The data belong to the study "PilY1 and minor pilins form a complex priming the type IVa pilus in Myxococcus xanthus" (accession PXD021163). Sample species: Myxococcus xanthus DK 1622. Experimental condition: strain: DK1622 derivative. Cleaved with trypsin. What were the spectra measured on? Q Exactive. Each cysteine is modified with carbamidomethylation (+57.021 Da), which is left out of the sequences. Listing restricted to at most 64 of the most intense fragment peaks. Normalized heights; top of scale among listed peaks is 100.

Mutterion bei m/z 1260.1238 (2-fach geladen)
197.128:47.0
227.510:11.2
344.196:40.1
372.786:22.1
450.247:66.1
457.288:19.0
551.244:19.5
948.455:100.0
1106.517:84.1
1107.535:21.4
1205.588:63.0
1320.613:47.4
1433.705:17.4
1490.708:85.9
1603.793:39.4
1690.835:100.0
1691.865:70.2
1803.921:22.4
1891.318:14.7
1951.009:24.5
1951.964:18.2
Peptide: EDGAPVFLSLGLDVGTPGGTADAFGR (confidence 90%)
Modifications: none; Error: -0.4 ppm; Organism: Myxococcus xanthus; Neutral mass: 2518.233 Da; Residues whose order the peaks leave open: E1-V6, G15-T16, P17-D22, A23-R26
Peaks accounted for:
* 197.128 = internal-PV
* 344.196 = internal-PVF
* 450.247 = y4
* 551.244 = b6-H2O
* 948.455 = y10
* 1106.517 = y12
* 1205.588 = y13
* 1320.613 = y14
* 1433.705 = y15
* 1490.708 = y16
* 1603.793 = y17
* 1690.835 = y18
* 1803.921 = y19
* 1951.009 = y20